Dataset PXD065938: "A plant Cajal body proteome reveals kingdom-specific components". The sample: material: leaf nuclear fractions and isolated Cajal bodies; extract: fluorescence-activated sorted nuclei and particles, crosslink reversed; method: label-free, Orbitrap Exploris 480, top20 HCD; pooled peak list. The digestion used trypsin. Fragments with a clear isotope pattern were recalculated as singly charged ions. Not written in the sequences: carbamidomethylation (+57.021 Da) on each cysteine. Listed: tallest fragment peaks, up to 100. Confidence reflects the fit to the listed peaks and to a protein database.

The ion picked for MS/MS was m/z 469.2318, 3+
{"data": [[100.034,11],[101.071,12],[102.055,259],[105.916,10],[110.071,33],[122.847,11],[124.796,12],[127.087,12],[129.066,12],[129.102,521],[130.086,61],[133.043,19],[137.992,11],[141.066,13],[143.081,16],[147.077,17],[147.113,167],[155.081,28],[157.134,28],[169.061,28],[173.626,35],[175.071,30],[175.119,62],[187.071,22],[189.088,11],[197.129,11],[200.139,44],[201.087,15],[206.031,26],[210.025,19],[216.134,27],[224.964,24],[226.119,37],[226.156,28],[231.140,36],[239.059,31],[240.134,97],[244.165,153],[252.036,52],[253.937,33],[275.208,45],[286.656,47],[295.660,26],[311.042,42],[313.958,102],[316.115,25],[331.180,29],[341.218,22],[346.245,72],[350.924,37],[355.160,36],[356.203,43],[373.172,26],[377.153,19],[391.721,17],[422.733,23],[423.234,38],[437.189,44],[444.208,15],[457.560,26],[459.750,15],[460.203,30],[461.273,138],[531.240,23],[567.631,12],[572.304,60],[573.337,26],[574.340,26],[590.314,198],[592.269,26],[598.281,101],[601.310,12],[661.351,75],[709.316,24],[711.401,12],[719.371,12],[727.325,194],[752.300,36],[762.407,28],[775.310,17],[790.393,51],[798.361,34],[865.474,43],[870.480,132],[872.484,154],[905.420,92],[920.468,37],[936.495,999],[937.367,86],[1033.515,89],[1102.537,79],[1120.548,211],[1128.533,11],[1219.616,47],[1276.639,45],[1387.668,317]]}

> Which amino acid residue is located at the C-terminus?
It is lysine (K).

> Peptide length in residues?
The peptide has 13 residues.

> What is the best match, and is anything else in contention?
EGVSKDEAEDAKK
Assignment confidence: high, 99%

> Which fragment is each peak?
147.113  y1
275.208  y2
346.245  y3
173.626  y3++
461.273  y4
231.140  y4++
590.314  y5
295.660  y5++
661.351  y6
331.180  y6++
790.393  y7
905.420  y8
1033.515  y9
1120.548  y10
1219.616  y11
1276.639  y12
187.071  b2
373.172  b4
129.102  y1-H2O
130.086  y1-NH3
572.304  y5-H2O
286.656  y5-H2O++
444.208  y8-H2O++
1102.537  y10-H2O
601.310  y11-H2O++
169.061  b2-H2O
355.160  b4-H2O
598.281  b6-H2O
727.325  b7-H2O
798.361  b8-H2O
102.055  a1
316.115  internal-DEA
460.203  internal-SKDE